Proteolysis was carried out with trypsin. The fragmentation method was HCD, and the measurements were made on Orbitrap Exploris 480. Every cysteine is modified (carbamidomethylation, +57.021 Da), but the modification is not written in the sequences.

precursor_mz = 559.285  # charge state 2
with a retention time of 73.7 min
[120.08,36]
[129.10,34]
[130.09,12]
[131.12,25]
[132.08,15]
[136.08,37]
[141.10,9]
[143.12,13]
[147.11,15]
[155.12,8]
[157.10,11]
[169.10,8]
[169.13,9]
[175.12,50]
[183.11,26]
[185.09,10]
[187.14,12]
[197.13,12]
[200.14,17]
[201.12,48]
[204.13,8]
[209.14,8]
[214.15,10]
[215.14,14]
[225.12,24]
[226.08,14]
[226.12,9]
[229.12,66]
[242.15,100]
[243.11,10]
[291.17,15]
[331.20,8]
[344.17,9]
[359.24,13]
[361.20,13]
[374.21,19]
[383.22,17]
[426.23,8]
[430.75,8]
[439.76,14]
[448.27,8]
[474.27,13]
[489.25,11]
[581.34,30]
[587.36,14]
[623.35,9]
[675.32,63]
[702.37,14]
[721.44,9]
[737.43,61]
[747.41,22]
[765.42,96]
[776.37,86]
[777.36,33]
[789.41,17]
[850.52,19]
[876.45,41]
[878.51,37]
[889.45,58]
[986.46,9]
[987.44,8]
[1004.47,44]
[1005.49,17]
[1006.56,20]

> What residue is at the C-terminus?
That is arginine (R).

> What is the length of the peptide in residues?
Peptide length = 9 residues.

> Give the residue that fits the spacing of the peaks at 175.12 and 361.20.
The distance between the peaks is 186.08, which fits the residue mass of tryptophan (W), 186.08.

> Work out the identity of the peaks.
- 175.12: y1
- 201.12: a2
- 229.12: b2
- 344.17: y2-NH3
- 361.20: y2
- 489.25: y3
- 675.32: y5
- 776.37: y6
- 889.45: y7
- 986.46: y8-H2O
- 987.44: y8-NH3
- 1004.47: y8

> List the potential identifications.
LDLTDAQWR (0.99)

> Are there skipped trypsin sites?
No.

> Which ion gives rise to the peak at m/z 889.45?
m/z 889.45 = y7; the last 7 residues (LTDAQWR), charge 1+.